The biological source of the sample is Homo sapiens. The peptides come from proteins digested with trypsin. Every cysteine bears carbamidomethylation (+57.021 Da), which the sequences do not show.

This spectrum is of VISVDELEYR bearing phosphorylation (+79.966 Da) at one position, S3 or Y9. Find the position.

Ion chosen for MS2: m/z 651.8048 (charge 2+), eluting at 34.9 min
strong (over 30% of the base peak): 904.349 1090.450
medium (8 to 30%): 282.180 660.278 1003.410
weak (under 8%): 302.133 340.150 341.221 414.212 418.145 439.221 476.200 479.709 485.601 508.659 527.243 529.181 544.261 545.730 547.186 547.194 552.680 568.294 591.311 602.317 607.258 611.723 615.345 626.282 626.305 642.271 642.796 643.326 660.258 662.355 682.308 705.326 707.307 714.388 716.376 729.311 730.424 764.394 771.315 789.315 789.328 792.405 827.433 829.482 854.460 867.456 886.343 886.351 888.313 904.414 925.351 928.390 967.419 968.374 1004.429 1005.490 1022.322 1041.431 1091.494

VISVDELEY(+79.97)R, with Y9 as the site. y4 at 660.278, y6 at 904.349 and y7 at 1003.410 will fit Y9 but will not fit S3.

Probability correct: 99%
Assigned peaks:
418.145: y2
547.194: y3
660.278: y4
789.315: y5
904.349: y6
1003.410: y7
1090.450: y8
545.730: y8++
643.326: b6
529.181: y3-H2O
642.271: y4-H2O
771.315: y5-H2O
886.343: y6-H2O
282.180: b3-H2O
867.456: b8-H2O
642.796: precursor-H2O++